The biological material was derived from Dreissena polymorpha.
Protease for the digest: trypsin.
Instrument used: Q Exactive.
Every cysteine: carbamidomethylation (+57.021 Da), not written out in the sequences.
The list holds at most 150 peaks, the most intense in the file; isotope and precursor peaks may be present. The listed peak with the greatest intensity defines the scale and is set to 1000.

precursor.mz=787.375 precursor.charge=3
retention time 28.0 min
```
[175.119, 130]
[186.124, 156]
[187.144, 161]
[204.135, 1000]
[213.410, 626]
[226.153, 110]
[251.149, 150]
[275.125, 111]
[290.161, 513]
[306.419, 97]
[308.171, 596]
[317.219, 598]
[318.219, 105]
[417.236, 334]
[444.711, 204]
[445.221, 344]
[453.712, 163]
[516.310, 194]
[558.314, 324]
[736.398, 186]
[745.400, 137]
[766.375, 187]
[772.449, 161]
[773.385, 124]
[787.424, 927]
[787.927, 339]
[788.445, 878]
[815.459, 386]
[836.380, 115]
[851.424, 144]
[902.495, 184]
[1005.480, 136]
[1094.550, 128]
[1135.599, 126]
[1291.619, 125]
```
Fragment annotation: 204.135: y2 +GK, 317.219: y3 +L, 736.398: y6 +QYQ, 851.424: y7 +D, 1094.550: y9 +DK, 308.171: b3 +GIH, 558.314: b5 +HL, 453.712: b8(2+) +M(ox)NS, 1005.480: b9 +V, 186.124: y2-H2O, 1291.619: y11-CH4SO, 290.161: b3-H2O, 444.711: b8-H2O(2+), 251.149: internal-IH, 275.125: internal-HH, 318.219: y3 M+1
Likeliest peptide: GIHHLM(ox)NSVNM(ox)DKDQYQLGK
Confidence: probable
Calculated monoisotopic mass: 2359.1049 Da
Intensity explained: 45%
Precursor neutral mass: 2359.103 Da